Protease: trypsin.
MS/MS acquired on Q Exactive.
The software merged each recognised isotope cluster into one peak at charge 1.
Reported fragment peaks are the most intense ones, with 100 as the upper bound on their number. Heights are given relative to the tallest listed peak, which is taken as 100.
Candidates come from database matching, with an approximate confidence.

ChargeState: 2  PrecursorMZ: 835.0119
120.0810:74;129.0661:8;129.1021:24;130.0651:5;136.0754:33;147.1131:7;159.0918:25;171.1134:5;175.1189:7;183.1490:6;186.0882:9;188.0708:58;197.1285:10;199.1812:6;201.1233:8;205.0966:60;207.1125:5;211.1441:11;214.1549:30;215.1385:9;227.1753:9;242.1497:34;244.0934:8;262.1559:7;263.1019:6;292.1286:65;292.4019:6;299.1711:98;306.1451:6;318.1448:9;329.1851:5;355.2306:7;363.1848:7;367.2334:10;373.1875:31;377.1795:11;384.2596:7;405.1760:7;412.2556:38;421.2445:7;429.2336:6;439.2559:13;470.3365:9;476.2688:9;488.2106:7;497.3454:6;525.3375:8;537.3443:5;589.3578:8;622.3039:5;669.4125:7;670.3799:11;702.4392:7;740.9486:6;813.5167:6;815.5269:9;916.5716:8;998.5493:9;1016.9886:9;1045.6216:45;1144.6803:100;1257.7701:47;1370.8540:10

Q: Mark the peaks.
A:
1144.68: y(10)
299.17: b(3)
1257.77: y(11)
1045.62: y(9)
412.26: b(4)
129.10: y(1)-H2O
1370.85: y(12)
476.27: y(4)
815.53: y(7)
589.36: y(5)
916.57: y(8)
525.34: b(5)
384.26: a(4)
363.18: y(3)
702.44: y(6)
147.11: y(1)
497.35: a(5)
740.95: y(13)-H2O++
171.11: b(2)

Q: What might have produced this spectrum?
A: {"IGQLIVETLLLLSEK": "high, 99%"}

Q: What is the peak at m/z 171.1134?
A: Ion b(2) is the peak at m/z 171.1134: the first 2 residues (IG), charge 1+.